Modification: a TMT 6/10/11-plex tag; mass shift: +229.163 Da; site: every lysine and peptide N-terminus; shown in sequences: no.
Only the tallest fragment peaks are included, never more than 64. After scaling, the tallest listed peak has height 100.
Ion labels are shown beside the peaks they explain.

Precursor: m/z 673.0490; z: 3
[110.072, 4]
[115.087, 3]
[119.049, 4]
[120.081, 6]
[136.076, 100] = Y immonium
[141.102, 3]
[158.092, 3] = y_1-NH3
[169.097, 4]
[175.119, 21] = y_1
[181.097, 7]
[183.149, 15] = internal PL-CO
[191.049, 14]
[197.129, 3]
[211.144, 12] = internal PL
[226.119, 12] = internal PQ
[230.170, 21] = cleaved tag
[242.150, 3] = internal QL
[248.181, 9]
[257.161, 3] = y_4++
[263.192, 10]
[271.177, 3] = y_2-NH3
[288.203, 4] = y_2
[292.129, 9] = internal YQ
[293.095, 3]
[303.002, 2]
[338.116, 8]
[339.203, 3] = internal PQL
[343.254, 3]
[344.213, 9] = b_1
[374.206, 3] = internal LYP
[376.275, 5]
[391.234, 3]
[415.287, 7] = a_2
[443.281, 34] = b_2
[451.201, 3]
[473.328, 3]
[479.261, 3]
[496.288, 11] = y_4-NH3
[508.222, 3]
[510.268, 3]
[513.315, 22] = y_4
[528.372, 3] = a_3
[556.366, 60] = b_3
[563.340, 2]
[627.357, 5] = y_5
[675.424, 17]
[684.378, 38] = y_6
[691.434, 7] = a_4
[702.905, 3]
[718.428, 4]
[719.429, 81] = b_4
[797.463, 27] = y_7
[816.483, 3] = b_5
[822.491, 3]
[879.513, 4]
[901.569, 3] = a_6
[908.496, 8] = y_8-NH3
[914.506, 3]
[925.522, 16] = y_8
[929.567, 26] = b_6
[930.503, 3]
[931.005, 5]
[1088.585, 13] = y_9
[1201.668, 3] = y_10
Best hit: NVLYPLYQLGNPQLR
Confidence in the match: very high
Next best: nothing close
Modified residues: only the fixed ones | Mass error: -5.3 ppm | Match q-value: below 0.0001 | Order not shown by the fragments: P12-Q13

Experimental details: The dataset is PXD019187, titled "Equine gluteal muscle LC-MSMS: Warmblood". The sample derives from Equus caballus. Recorded for this sample: strain: Warmblood; material: gluteus medius muscle; mixed groups: myofibrillar myopathy and control horses in one TMT10 set; extract: RIPA buffer protein extract, tryptic peptides. Enzyme: trypsin. The measurements were made on Q Exactive HF.